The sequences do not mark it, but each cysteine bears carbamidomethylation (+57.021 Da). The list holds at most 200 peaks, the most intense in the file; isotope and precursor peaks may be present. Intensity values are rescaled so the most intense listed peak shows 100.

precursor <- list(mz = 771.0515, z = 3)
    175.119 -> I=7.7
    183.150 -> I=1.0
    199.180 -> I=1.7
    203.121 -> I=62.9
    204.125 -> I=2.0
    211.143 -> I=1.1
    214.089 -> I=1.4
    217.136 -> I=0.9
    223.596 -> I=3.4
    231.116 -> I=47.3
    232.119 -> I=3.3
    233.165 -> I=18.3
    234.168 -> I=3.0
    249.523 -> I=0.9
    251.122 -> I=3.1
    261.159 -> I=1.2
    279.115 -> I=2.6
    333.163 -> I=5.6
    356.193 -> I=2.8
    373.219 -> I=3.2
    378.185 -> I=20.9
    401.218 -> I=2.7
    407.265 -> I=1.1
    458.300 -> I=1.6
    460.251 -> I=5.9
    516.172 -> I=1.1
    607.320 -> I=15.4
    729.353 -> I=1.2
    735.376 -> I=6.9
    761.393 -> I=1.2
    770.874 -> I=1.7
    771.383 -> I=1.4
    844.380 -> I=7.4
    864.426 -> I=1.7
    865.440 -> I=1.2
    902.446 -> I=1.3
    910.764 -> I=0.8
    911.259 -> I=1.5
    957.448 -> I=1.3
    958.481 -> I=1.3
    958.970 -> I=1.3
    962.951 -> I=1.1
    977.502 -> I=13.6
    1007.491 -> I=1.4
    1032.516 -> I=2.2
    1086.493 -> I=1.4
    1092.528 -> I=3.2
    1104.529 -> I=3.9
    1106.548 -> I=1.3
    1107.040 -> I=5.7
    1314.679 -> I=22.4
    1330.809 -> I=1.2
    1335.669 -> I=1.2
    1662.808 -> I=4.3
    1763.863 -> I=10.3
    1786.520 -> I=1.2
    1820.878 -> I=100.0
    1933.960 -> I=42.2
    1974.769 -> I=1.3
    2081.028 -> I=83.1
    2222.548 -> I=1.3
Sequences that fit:
  VMFIGTGERIDDLEQFSPTR: high, 99%
Modified residues: none; Chemical formula: C101H159N27O33S; Calculated monoisotopic mass: 2310.1314 Da; Bond coverage: 14 of 19; Protein: Signal recognition particle 54 kDa protein (srp54, A0A060HKW9)
Ions assigned:
ion	m/z
y1 +R	175.119
y3 +PT	373.219
y4 +S	460.251
y5 +F	607.320
y6 +Q	735.376
y7 +E	864.426
y8 +L	977.502
y9 +D	1092.528
y14	1662.808
y15 +T	1763.863
y16 +G	1820.878
y17 +I	1933.960
y18 +F	2081.028
y19^2 +M	1106.548
b2 +VM	231.116
b3 +F	378.185
y3-17	356.193
y17-18^2	958.481
y17-17^2	958.970
a2	203.121
FI-28 internal	233.165
MF-28 internal	251.122
FI internal	261.159
MF internal	279.115
a2 iso1	204.125
b2 iso1	232.119
FI-28 internal iso1	234.168

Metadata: Species sampled: Nitrososphaera viennensis EN76. Sample details: strain: EN76; material: cells; treatment: copper limitation (TETA chelator); time: 13 days; extract: TRIzol protein extract. Proteins were proteolysed with trypsin. The peptides were measured on Q Exactive Plus. Processing: isotope clusters collapsed and converted to charge 1; other peaks left as measured.